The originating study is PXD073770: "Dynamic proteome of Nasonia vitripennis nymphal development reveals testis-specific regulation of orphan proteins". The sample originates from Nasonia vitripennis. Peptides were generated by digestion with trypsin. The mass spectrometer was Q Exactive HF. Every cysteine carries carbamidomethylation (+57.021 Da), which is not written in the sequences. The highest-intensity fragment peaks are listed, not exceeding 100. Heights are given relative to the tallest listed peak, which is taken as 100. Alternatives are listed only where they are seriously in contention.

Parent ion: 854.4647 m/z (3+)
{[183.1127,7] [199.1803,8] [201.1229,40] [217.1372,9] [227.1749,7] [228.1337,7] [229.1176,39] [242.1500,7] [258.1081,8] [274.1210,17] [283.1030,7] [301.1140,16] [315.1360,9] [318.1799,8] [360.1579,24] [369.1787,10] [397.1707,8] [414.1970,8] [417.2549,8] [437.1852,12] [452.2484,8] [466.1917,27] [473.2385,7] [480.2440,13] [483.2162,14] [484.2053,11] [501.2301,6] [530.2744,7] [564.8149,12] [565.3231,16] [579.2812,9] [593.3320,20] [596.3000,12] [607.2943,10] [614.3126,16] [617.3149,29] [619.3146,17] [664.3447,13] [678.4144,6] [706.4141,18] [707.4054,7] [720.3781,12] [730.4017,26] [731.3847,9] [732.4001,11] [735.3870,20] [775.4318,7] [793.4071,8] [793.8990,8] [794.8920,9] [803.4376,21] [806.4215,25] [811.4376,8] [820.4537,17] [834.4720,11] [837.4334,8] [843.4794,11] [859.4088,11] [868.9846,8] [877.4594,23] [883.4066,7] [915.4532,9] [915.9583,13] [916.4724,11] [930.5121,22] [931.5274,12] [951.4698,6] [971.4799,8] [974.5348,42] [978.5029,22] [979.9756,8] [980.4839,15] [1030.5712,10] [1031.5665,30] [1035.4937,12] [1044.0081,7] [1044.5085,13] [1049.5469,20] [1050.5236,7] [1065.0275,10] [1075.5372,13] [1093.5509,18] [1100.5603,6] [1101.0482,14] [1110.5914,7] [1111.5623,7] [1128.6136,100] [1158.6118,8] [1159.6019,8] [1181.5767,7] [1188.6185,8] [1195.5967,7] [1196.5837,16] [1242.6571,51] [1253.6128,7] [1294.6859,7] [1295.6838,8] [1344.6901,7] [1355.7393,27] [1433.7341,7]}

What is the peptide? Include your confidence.
QGDLSLPDGPLLLNPTSLISAFHR 0.99

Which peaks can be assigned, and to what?
b(3)-H2O at 283.1030, b(3) at 301.1140, b(4)-NH3 at 397.1707, b(4) at 414.1970, a(5) at 473.2385, internal PDGPL at 480.2440, b(5)-H2O at 483.2162, b(5)-NH3 at 484.2053, b(5) at 501.2301, y(10)++ at 564.8149, internal PDGPLL at 593.3320, b(6)-H2O at 596.3000, b(6) at 614.3126, y(5) at 617.3149, y(6) at 730.4017, y(7) at 843.4794, b(9) at 883.4066, y(8) at 930.5121, y(18)++ at 974.5348, y(9) at 1031.5665, b(11)-H2O at 1075.5372, b(11) at 1093.5509, y(10) at 1128.6136, b(12)-H2O at 1188.6185, y(11) at 1242.6571, y(12) at 1355.7393
Apparently also in the isolation window: LCYVALDFEQEM[Oxidation]ATAAASTSLEK (3+, m/z 855.40): b(2) at 274.1210, b(3) at 437.1852, b(5) at 607.2943, b(6) at 720.3781, y(7) at 735.3870, y(8) at 806.4215, y(9) at 877.4594, y(10) at 978.5029, y(11) at 1049.5469, y(12) at 1196.5837